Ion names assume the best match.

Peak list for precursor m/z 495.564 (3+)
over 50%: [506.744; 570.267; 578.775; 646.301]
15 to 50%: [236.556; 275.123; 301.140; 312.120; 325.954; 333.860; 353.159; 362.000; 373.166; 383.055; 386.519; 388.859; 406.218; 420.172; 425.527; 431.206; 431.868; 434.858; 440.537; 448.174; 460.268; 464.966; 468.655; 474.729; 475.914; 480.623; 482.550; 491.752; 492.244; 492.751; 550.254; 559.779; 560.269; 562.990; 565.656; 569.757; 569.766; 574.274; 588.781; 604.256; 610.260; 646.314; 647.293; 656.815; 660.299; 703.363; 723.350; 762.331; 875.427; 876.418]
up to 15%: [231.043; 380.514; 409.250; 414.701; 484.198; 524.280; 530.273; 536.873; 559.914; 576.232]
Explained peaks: 610.260 (y5); 723.350 (y6); 448.174 (b3); 576.232 (b4); 762.331 (b6); 875.427 (b7); 506.744 (b8^2); 550.254 (b9^2); 578.775 (b10^2); 660.299 (b11^2); 569.766 (b10-H2O^2); 570.267 (b10-NH3^2); 353.159 (int(HQS))
Top candidate: [Acetyl]-MHHQSVLHSGYF
Posterior probability: 99%
Not ruled out: none
PTMs: acetylation on the N-terminus; Molecular formula: C67H93N19O18S; Monoisotopic mass: 1483.6667 Da; Bond coverage: 8 of 11; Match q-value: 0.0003; Observed mass: 1483.670 Da; Order taken from the database: M1-H3, S5-V6

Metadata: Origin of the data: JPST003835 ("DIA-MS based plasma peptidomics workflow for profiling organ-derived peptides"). Organism: Mus musculus. Sample details: material: hippocampus; extract: endogenous peptide extract. Proteolytic digestion was not part of the sample preparation. MS used: timsTOF HT.